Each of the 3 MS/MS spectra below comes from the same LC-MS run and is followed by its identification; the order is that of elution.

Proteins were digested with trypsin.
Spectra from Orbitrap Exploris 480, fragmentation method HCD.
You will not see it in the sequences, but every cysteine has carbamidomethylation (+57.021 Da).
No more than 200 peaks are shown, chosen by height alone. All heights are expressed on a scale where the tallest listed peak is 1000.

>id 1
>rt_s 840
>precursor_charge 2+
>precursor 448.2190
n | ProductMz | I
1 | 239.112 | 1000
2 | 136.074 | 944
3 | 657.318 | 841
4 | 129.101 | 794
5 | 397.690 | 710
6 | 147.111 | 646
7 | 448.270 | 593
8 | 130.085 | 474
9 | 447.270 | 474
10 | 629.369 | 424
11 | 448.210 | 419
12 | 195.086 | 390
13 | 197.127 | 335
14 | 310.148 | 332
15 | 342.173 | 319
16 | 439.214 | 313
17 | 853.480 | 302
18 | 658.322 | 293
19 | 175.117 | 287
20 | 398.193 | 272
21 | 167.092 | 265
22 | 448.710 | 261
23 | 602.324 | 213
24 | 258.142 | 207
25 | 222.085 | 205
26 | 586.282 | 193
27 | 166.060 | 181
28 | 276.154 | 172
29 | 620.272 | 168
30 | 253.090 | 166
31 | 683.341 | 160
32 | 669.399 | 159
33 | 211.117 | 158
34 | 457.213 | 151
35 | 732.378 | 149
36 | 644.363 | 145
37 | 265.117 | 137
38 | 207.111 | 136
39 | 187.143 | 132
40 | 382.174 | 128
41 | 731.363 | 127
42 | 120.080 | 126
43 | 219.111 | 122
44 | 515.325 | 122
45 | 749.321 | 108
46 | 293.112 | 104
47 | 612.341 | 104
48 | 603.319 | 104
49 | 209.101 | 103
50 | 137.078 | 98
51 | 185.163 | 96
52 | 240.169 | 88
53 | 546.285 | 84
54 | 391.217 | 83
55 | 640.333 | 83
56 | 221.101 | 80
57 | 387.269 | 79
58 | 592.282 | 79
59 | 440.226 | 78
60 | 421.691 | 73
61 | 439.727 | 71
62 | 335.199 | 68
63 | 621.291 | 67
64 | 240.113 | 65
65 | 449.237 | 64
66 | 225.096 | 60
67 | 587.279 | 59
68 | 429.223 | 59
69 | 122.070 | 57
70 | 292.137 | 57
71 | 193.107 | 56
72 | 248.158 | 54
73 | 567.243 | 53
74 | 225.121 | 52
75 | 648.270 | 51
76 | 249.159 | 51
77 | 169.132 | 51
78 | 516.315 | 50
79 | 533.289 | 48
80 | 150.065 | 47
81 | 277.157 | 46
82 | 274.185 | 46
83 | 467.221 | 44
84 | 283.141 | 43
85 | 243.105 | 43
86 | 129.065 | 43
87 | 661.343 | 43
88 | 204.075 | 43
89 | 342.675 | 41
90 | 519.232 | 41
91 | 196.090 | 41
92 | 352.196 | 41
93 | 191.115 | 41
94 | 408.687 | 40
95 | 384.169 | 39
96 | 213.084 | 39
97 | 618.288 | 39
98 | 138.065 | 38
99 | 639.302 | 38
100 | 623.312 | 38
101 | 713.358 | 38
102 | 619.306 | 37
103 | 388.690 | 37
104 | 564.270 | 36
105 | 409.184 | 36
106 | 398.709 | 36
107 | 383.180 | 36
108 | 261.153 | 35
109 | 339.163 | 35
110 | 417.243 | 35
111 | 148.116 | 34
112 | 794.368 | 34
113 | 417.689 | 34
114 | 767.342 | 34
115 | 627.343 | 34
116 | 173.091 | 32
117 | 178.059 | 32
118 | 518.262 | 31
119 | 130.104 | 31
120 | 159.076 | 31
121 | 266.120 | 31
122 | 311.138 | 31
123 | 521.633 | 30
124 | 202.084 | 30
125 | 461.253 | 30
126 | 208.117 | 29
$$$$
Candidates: {"THAFYEK": 0.99}
Modifications: none
Peaks accounted for:
- 147.111: y1
- 276.154: y2
- 439.214: y3
- 586.282: y4
- 657.318: y5
- 794.368: y6
- 397.690: y6^2+
- 239.112: b2
- 310.148: b3
- 457.213: b4
- 620.272: b5
- 749.321: b6
- 129.101: y1-H2O
- 130.085: y1-NH3
- 258.142: y2-H2O
- 639.302: y5-H2O
- 388.690: y6-H2O^2+
- 221.101: b2-H2O
- 292.137: b3-H2O
- 211.117: a2
- 429.223: a4
- 592.282: a5
- 191.115: internal AF-CO
- 209.101: internal HA
- 219.111: internal AF
- 265.117: internal YE-CO
- 283.141: internal FY-CO
- 293.112: internal YE
- 311.138: internal FY
- 382.174: internal AFY
- 519.232: internal HAFY
- 120.080: imm F
- 136.074: imm Y
- 130.104: y1-H2O isotope
- 137.078: imm Y isotope
- 148.116: y1 isotope
- 240.113: b2 isotope
- 266.120: internal YE-CO isotope
- 277.157: y2 isotope
- 383.180: internal AFY isotope
- 398.193: y6^2+ isotope
- 658.322: y5 isotope

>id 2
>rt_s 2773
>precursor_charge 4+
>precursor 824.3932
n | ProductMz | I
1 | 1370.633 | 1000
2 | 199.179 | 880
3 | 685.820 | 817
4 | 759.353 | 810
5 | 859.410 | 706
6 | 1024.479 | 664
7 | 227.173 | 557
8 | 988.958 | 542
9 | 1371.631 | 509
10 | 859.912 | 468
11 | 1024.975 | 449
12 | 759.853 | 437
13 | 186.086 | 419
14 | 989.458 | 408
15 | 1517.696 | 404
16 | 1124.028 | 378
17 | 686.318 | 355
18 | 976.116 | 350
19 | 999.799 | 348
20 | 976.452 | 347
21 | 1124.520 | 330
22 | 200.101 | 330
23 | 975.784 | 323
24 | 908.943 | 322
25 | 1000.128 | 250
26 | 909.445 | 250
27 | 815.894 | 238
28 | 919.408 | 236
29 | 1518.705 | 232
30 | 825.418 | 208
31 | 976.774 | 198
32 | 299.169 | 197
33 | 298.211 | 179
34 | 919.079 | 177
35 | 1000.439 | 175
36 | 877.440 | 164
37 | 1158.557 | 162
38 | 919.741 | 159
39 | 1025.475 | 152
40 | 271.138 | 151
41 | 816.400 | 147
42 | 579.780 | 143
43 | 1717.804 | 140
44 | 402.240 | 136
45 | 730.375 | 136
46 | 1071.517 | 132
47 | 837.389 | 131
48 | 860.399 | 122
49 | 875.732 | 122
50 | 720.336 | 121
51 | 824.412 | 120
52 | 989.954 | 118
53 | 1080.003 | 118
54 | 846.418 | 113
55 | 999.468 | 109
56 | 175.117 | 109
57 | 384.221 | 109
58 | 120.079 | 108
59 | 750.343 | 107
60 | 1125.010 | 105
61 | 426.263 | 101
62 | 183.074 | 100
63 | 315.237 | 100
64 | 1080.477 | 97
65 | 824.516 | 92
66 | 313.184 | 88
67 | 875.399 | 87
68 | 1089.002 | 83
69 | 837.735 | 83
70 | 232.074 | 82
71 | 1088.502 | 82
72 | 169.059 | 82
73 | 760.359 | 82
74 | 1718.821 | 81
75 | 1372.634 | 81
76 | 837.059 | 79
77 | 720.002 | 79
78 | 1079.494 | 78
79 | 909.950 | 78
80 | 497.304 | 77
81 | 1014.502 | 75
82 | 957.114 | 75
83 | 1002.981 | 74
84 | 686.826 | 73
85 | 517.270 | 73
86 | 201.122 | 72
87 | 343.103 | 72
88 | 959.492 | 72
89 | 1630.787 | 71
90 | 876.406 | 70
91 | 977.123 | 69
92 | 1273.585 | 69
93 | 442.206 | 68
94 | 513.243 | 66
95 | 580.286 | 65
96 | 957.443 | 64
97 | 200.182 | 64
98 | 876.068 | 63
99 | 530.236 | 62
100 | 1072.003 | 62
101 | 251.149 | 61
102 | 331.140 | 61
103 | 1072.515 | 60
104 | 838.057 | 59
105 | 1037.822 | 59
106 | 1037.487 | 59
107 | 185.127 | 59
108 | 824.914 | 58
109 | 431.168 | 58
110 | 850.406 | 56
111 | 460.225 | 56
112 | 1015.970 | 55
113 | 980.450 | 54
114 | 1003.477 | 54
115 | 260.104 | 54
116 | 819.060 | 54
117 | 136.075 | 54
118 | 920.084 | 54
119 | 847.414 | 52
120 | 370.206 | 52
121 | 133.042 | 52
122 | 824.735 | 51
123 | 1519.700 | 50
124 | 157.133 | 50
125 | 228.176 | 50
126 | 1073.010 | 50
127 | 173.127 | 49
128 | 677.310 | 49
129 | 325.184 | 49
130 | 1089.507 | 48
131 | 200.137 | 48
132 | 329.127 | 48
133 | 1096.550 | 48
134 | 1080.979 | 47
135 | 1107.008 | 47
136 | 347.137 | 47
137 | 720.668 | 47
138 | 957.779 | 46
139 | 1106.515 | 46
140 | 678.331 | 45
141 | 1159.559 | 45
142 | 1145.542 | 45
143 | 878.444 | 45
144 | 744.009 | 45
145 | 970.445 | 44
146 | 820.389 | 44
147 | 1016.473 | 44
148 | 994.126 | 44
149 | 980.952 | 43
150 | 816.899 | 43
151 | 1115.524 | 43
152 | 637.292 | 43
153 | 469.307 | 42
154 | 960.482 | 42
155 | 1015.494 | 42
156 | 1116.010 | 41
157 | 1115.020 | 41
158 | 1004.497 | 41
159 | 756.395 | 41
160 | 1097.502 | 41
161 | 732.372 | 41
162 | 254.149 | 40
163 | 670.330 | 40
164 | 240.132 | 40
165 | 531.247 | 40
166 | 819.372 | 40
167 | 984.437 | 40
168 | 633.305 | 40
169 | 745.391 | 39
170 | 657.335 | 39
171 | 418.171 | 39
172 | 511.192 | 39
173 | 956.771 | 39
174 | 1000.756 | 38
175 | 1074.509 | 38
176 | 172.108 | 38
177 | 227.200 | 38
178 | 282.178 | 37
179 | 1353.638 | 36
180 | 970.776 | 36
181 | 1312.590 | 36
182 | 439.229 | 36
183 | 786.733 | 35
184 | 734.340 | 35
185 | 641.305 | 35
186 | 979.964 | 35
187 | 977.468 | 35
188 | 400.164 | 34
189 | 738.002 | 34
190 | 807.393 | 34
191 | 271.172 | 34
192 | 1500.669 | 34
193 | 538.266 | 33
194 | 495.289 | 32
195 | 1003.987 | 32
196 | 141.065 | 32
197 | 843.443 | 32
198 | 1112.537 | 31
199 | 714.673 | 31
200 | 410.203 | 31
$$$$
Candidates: {"ANLAGLMDGYFHHEASIEGGQHLNVNVMNR": 0.90}
Modifications: none
Peaks accounted for:
- 175.117: y1
- 633.305: y5
- 732.372: y6
- 846.418: y7
- 959.492: y8
- 1096.550: y9
- 1002.981: y18^2+
- 1071.517: y19^2+
- 714.673: y19^3+
- 837.059: y22^3+
- 1312.590: y23^2+
- 875.399: y23^3+
- 919.079: y24^3+
- 956.771: y25^3+
- 975.784: y26^3+
- 999.468: y27^3+
- 186.086: b2
- 299.169: b3
- 370.206: b4
- 169.059: b2-NH3
- 410.203: b5-NH3
- 1273.585: b24-NH3^2+
- 271.172: a3
- 120.079: imm F
- 136.075: imm Y
- 837.389: y22^3+ isotope
- 847.414: y7 isotope
- 875.732: y23^3+ isotope
- 876.068: y23^3+ 2nd isotope
- 876.406: y23^3+ 3rd isotope
- 919.408: y24^3+ isotope
- 919.741: y24^3+ 2nd isotope
- 920.084: y24^3+ 3rd isotope
- 976.116: y26^3+ isotope
- 976.452: y26^3+ 2nd isotope
- 999.799: y27^3+ isotope
- 1000.128: y27^3+ 2nd isotope
- 1003.477: y18^2+ isotope
- 1003.987: y18^2+ 2nd isotope
- 1004.497: y18^2+ 3rd isotope
Likely interfering peptide: LIAQACVSIFPDSGHFNVDNIR (3+, m/z 825.08): b2 227.173, b3 298.211, y3 402.240, b5 497.304, y4 517.270, b6 657.335, y6 730.375, y7 877.440, y8 1014.502, y10 1158.557, y12 1370.633, y13 1517.696, y14 1630.787, y15 1717.804

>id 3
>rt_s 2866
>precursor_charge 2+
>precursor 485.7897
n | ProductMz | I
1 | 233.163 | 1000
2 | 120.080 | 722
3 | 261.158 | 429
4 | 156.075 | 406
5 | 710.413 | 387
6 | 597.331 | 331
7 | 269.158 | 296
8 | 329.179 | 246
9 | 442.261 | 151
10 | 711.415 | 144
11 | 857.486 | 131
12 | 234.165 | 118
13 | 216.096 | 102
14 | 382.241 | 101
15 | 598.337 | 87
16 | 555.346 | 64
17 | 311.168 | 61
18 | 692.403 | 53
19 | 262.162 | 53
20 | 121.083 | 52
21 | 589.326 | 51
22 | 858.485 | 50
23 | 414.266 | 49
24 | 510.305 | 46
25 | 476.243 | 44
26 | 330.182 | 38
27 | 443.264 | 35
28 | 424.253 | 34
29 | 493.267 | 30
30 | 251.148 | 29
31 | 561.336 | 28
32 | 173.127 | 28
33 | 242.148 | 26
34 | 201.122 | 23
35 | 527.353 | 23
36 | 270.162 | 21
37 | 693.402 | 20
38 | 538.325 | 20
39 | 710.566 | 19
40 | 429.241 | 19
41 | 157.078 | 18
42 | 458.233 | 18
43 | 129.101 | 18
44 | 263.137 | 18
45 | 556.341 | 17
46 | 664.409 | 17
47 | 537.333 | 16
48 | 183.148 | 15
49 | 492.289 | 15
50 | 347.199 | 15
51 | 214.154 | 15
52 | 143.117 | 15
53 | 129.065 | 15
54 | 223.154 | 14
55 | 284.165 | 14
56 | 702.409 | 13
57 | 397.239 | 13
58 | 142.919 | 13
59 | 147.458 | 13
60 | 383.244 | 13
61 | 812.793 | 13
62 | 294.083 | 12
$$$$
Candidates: {"LFLSQILH": 0.99}
Modifications: none
Peaks accounted for:
- 156.075: y1
- 269.158: y2
- 382.241: y3
- 597.331: y5
- 710.413: y6
- 857.486: y7
- 429.241: y7^2+
- 261.158: b2
- 589.326: b5
- 702.409: b6
- 251.148: y2-H2O
- 492.289: y4-H2O
- 692.403: y6-H2O
- 347.199: y6-NH3^2+
- 233.163: a2
- 561.336: a5
- 173.127: internal LS-CO
- 201.122: internal LS
- 214.154: internal QI-CO
- 216.096: internal SQ
- 242.148: internal QI
- 311.168: internal LSQ-H2O
- 329.179: internal LSQ
- 442.261: internal LSQI
- 476.243: internal FLSQ
- 120.080: imm F
- 121.083: imm F isotope
- 157.078: y1 isotope
- 234.165: a2 isotope
- 262.162: b2 isotope
- 270.162: y2 isotope
- 330.182: internal LSQ isotope
- 383.244: y3 isotope
- 443.264: internal LSQI isotope
- 598.337: y5 isotope
- 693.402: y6-H2O isotope
- 711.415: y6 isotope
- 858.485: y7 isotope